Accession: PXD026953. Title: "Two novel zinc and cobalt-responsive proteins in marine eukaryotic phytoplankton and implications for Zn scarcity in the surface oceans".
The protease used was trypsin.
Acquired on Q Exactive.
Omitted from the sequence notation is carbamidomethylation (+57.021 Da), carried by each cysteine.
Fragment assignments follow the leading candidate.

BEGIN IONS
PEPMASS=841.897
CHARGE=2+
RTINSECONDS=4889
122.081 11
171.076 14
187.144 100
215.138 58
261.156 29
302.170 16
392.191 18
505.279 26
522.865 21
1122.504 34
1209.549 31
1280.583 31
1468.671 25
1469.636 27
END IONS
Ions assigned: a2 = 187.144, b2 = 215.138, y3 = 261.156, b3 = 302.170, y4 = 392.191, y5 = 505.279, y11 = 1122.504, y12 = 1209.549, y13 = 1280.583, y15 = 1468.671
Ranking: {"TLSTASSESDAQLMGGK": 0.99}
Share of listed intensity explained: 83%; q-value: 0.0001; Residues whose order the peaks leave open: T1-L2, S7-Q12, G15-K17